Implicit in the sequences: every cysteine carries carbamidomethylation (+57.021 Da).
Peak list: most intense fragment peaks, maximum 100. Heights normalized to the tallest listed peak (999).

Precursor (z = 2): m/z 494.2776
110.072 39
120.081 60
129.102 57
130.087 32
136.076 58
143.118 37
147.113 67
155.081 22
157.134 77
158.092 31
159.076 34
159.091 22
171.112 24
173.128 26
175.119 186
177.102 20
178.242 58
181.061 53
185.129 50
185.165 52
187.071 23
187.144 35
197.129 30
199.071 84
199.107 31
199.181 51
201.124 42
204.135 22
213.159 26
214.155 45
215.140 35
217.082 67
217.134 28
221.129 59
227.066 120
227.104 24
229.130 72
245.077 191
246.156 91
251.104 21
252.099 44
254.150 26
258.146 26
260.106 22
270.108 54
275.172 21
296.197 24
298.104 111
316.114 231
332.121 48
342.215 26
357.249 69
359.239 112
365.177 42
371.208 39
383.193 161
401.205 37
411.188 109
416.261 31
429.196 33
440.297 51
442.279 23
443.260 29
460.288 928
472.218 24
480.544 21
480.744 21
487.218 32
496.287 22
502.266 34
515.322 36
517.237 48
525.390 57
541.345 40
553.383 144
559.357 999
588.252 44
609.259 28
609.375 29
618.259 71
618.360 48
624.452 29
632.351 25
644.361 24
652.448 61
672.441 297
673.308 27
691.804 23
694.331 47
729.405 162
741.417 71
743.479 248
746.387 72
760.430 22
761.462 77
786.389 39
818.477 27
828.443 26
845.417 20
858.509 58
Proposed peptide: EDALVTIAR
Conf.: firm, 99%
Mods: none | Calculated monoisotopic mass: 986.5397 Da | Intensity explained: 60% | Cleavages seen: 8 of 8 | Observed mass: 986.541 Da | Order not shown by the fragments: none
Annotated peaks: 175.119 y1; 246.156 y2; 359.239 y3; 460.288 y4; 559.357 y5; 672.441 y6; 743.479 y7; 858.509 y8; 245.077 b2; 316.114 b3; 429.196 b4; 158.092 y1-NH3; 229.130 y2-NH3; 342.215 y3-NH3; 442.279 y4-H2O; 443.260 y4-NH3; 541.345 y5-H2O; 227.066 b2-H2O; 298.104 b3-H2O; 411.188 b4-H2O; 217.082 a2; 401.205 a4; 157.134 int AL-CO; 159.076 int DA-CO; 173.128 int VT-CO; 185.129 int AL; 185.165 int LV-CO; 187.071 int DA; 187.144 int TI-CO; 197.129 int TI-H2O; 201.124 int VT; 213.159 int LV; 215.140 int TI
Probable second peptide in the scan: RIVAIVSPESAPIK (3+), giving 147.113 y1; 357.249 y3; 440.297 b4; 515.322 y5; 553.383 b5; 644.361 y6; 652.448 b6; 741.417 y7; 828.443 y8

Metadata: Species: Moorella thermoacetica ATCC 39073. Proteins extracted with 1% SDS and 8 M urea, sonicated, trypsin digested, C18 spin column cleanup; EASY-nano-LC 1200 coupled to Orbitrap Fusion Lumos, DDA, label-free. The sample: strain: ATCC 39073. Cleaved with trypsin. MS instrument: Orbitrap Fusion Lumos | fragmentation: HCD.